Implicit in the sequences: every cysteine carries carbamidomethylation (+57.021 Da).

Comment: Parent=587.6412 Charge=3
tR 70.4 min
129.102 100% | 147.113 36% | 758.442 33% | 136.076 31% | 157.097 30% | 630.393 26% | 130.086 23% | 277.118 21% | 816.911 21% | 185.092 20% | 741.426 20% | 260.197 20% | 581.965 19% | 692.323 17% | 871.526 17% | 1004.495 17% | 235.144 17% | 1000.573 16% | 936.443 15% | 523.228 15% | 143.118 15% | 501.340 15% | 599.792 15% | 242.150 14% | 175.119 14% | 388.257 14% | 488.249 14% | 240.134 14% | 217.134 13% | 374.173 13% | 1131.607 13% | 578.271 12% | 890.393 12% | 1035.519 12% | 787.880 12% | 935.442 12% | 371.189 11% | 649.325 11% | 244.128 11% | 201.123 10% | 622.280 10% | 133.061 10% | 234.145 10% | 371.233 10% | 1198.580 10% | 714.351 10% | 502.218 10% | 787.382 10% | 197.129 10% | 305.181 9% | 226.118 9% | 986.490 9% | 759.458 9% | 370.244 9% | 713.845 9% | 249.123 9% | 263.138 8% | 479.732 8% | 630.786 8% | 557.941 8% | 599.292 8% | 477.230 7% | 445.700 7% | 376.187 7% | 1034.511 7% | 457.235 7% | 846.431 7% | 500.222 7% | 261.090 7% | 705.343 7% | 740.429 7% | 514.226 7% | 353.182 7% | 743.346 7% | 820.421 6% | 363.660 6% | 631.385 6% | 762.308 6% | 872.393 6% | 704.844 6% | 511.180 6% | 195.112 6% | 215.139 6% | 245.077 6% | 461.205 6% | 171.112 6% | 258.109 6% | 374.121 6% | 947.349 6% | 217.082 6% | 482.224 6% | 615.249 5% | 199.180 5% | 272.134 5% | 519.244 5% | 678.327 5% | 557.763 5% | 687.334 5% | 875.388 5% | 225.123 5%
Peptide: KDEEKMEIQEIQLK, 0.50; KDEEKMELQEIQLK, 0.50
Identified fragments, taking the likeliest candidate:
129.102  y1-18
130.086  y1-17
147.113  y1
226.118  b2-18
244.128  b2
260.197  y2
370.244  y3-18
371.233  y3-17
374.121  int DEE
374.173  int MEI
388.257  y3
445.700  b7^2
501.340  y4
502.218  b4
557.763  b9-17^2
581.965  precursor-17^3
622.280  b10-17^2
630.786  b10^2
678.327  b11-18^2
687.334  b11^2
740.429  y6-18
743.346  b6-18
758.442  y6
816.911  y13^2
871.526  y7
890.393  b7
1000.573  y8
1131.607  y9
Likely co-fragmented peptide: SPFEVYVDKSQGDASK (3+, m/z 586.28): b2 185.092, y2 234.145, y3 305.181, b4 461.205, y5 477.230, y7 692.323, y8 820.421, y9 935.442, y10 1034.511

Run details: This one is from Homo sapiens. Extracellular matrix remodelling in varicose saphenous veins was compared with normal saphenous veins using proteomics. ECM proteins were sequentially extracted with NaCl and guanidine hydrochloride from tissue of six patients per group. Sample conditions: material: saphenous vein tissue; clinical group: normal saphenous vein; extract: 4 M guanidine hydrochloride extract. Peptides were fragmented with HCD.